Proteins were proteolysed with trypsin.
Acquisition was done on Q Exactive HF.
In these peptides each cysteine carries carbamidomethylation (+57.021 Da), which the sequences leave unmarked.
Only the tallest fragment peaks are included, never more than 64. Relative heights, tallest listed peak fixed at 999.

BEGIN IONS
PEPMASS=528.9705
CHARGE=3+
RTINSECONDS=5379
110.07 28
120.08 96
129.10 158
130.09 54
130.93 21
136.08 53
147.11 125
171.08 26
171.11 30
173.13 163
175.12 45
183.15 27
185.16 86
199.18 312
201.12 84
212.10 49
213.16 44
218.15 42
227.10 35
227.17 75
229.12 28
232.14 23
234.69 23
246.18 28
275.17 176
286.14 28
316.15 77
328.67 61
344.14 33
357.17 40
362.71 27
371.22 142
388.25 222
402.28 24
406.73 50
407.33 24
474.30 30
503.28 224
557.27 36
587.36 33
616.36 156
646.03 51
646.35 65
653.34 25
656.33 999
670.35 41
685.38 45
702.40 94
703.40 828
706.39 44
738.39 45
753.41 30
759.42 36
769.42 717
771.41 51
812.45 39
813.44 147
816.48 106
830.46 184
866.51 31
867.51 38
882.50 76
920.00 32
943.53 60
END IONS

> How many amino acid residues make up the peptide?
Its length is 15 residues.

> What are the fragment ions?
y1-H2O at 129.10, y1-NH3 at 130.09, y1 at 147.11, IG internal at 171.11, a2 at 185.16, II-CO internal at 199.18, y2-NH3 at 201.12, b2 at 213.16, y2 at 218.15, II internal at 227.17, DI internal at 229.12, y3 at 275.17, GDI internal at 286.14, SID internal at 316.15, b6^2+ at 328.67, DIGA internal at 357.17, y4 at 388.25, y5 at 503.28, y6 at 616.36, b6 at 656.33, y7-H2O at 685.38, y7 at 703.40, b7 at 769.42, y8 at 816.48, b8 at 882.50

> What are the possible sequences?
1) VLRDGDIISIDIGAK: 99%

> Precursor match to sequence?
Using the theoretical m/z of 528.9700, one obtains an error of +0.9 ppm.

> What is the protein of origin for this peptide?
Methionine aminopeptidase (map, A0ABM5M3L0), residues 84 to 98.

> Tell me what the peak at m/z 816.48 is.
You are looking at y8 at m/z 816.48, which corresponds to the last 8 residues (ISIDIGAK), charge 1+.

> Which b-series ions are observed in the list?
b2, b6, b7 and b8.